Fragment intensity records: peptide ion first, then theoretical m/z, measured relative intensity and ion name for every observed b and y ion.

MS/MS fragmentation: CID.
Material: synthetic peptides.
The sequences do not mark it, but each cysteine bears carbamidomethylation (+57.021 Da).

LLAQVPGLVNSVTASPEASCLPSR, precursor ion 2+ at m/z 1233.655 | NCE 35
359.204	40	y3
426.271	20	b4
472.288	20	y4
525.340	140	b5
622.392	10	b6
632.318	50	y5
679.414	20	b7
719.350	100	y6
790.388	90	y7
792.498	140	b8
891.566	150	b9
894.451	10	y17²⁺
919.430	10	y8
971.489	999	y19²⁺
1005.609	40	b10
1016.483	849	y9
1021.023	190	y20²⁺
1085.052	70	y21²⁺
1092.641	60	b11
1103.515	909	y10
1120.571	100	y22²⁺
1174.552	290	y11
1177.113	40	y23²⁺
1191.710	170	b12
1275.600	629	y12
1292.757	70	b13
1363.794	260	b14
1374.668	100	y13
1450.826	220	b15
1461.700	130	y14
1575.743	380	y15
1674.812	220	y16
1676.922	80	b17
1747.959	30	b18
1787.896	30	y17
1844.917	30	y18
1941.970	829	y19

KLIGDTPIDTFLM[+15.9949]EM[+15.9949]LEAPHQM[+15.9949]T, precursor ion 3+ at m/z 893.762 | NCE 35
355.270	10	b3
395.159	20	y3
527.319	50	b5
527.793	30	b10²⁺
532.218	100	y4
545.239	10	y9²⁺
601.327	20	b11²⁺
628.366	80	b6
629.271	679	y5
657.869	20	b12²⁺
683.278	70	y11²⁺
700.308	779	y6
731.387	60	b13²⁺
739.820	30	y12²⁺
795.908	50	b14²⁺
813.354	40	y13²⁺
829.351	350	y7
838.503	440	b8
863.878	80	y14²⁺
869.426	240	b15²⁺
921.391	30	y15²⁺
925.968	280	b16²⁺
942.435	160	y8
953.530	50	b9
977.933	20	y16²⁺
990.489	999	b17²⁺
1026.007	949	b18²⁺
1054.578	40	b10
1074.534	60	b19²⁺
1076.984	30	y18²⁺
1089.470	70	y9
1134.497	10	y19²⁺
1143.063	50	b20²⁺
1163.008	20	y20²⁺
1201.646	70	b11
1207.093	20	b21²⁺
1218.513	70	y10
1219.550	40	y21²⁺
1276.092	20	y22²⁺
1280.610	40	b22²⁺
1314.730	50	b12
1365.548	40	y11
1461.766	20	b13
1625.701	10	y13

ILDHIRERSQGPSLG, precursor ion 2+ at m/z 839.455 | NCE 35
373.208	10	y4
430.230	10	y5
592.345	10	b5
600.328	10	y11²⁺
624.844	20	b10²⁺
645.320	20	y7
653.355	30	b11²⁺
668.858	999	y12²⁺
726.371	40	y13²⁺
745.397	20	b13²⁺
748.446	10	b6
782.913	10	y14²⁺
801.421	80	y8
877.489	30	b7
930.464	30	y9
1033.590	10	b8

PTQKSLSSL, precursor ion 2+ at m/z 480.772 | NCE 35
199.108	350	b2
219.134	340	y2
306.166	200	y3
327.166	130	b3
328.192	30	b6²⁺
371.708	70	b7²⁺
381.721	40	y7²⁺
415.224	290	b8²⁺
419.250	60	y4
432.245	120	y8²⁺
455.261	200	b4
506.282	120	y5
542.293	90	b5
634.377	390	y6
655.377	400	b6
742.409	450	b7
762.436	999	y7
829.441	160	b8
863.483	490	y8

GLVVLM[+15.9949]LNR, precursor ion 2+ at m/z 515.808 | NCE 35
171.113	151	b2
175.119	91	y1
270.181	424	b3
289.162	333	y2
331.686	30	y5²⁺
369.250	394	b4
381.221	151	y6²⁺
402.246	394	y3
430.755	515	y7²⁺
482.334	424	b5
487.297	424	y8²⁺
549.281	575	y4
629.369	363	b6
662.365	999	y5
742.453	424	b7
761.434	939	y6
856.496	151	b8
860.502	182	y7